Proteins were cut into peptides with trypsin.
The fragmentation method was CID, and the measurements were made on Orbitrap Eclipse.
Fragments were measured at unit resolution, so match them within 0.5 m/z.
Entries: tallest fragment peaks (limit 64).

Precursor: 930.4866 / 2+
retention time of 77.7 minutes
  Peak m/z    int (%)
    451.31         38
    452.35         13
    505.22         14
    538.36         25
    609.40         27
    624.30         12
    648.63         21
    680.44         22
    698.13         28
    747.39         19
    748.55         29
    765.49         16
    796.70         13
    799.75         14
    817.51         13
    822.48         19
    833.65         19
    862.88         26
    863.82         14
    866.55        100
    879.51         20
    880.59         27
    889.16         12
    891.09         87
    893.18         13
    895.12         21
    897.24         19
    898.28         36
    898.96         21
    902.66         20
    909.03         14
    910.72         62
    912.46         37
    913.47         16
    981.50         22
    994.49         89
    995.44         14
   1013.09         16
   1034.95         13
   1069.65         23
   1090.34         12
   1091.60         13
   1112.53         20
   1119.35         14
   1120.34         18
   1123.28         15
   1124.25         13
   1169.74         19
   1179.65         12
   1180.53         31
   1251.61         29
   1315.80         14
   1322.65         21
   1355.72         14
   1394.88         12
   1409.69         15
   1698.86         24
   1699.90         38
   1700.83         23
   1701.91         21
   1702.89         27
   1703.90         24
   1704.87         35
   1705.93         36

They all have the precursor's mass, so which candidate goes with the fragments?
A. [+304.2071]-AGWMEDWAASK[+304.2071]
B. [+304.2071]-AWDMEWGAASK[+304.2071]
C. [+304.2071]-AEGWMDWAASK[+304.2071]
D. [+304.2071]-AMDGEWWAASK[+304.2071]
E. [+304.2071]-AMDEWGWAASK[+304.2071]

Answer: C

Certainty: 99%
Peak annotations: y1 (451.31) | y2 (538.36) | y3 (609.40) | y4 (680.44) | y5 (866.55) | y6 (981.50) | y7 (1112.53) | y9 (1355.72) | b2 (505.22) | b4 (748.55) | b5 (879.51) | b6 (994.49) | b7 (1180.53) | b8 (1251.61) | b9 (1322.65) | b10 (1409.69) | y1 isotope (452.35) | b6 isotope (995.44)